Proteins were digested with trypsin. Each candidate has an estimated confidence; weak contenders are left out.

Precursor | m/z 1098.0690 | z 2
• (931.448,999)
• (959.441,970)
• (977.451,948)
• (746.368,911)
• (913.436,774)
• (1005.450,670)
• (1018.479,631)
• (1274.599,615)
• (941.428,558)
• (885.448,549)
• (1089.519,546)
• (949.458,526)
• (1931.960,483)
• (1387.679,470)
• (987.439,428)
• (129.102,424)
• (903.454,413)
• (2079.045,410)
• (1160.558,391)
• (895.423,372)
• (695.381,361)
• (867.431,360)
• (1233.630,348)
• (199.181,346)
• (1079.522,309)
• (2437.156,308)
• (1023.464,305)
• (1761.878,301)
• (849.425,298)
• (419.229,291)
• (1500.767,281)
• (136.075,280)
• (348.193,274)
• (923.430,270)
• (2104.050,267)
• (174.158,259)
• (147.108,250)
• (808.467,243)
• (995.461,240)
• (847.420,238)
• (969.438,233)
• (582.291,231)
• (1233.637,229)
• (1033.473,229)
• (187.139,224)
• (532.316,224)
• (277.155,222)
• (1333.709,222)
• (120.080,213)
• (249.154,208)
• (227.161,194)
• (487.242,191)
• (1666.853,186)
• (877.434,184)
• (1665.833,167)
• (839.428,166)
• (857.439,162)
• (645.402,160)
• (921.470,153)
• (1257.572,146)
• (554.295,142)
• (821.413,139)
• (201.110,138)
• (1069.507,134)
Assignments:
746.368 → y7
847.420 → y8 +T
1018.479 → y10 +GN
1089.519 → y11 +A
1160.558 → y12 +A
1274.599 → y13 +N
1387.679 → y14 +L
1500.767 → y15 +L
277.155 → b2 +YL
348.193 → b3 +A
419.229 → b4 +A
582.291 → b5 +Y
695.381 → b6 +L
808.467 → b7 +L
129.102 → y1-H2O
1257.572 → y13-NH3
1931.960 → b19-H2O
554.295 → a5
136.075 → imm Y
Putative peptide: YLAAYLLLNAAGNTPSSDNVK [near certain, 99%]
PTMs: none
Calculated monoisotopic mass: 2194.1270 Da
Mass error: -1.6 ppm
Share of listed intensity explained: 32%
Backbone bonds with an ion: 12 of 20
Measured neutral mass: 2194.123 Da